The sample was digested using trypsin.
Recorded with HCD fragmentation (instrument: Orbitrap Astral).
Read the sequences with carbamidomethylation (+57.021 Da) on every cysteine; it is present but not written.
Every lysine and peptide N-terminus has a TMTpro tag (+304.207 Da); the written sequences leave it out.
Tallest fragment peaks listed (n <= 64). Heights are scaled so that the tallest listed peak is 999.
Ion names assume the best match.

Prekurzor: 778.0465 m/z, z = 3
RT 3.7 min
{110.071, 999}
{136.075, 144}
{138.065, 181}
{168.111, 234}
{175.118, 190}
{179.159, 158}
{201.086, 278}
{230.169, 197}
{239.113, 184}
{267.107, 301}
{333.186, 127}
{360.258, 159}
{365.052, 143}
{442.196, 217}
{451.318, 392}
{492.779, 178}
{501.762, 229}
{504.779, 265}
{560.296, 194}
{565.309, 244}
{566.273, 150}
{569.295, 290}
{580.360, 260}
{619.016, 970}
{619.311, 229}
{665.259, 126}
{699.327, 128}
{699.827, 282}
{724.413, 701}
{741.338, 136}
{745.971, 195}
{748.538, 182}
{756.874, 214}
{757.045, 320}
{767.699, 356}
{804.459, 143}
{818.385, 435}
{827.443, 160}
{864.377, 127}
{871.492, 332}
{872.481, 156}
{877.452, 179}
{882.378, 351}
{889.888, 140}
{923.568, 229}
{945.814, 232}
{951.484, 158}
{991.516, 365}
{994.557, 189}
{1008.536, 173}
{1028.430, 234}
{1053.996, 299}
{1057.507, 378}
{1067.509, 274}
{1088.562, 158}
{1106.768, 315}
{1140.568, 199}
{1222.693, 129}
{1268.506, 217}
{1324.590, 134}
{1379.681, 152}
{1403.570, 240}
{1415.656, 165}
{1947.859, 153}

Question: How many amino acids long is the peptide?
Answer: The peptide is 15 residues long.

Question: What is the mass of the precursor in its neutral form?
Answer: First m/z − 1.00728, then × 3: 2331.118 Da.

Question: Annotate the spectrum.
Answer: 451.318 = y1; 580.360 = y2; 724.413 = y4; 871.492 = y5; 1008.536 = y6; 504.779 = y6²⁺; 569.295 = y7²⁺; 882.378 = b5; 1324.590 = b9; 991.516 = y6-NH3; 560.296 = y7-H2O²⁺; 818.385 = b5-CH4SO; 864.377 = b5-H2O; 110.071 = imm H

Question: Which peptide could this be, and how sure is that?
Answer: EGEDM(+15.99)IAEEHFGSEK (prob. 99%)

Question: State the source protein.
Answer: Spectrin beta chain, non-erythrocytic 1 (SPTBN1, Q01082), residues 700 to 714.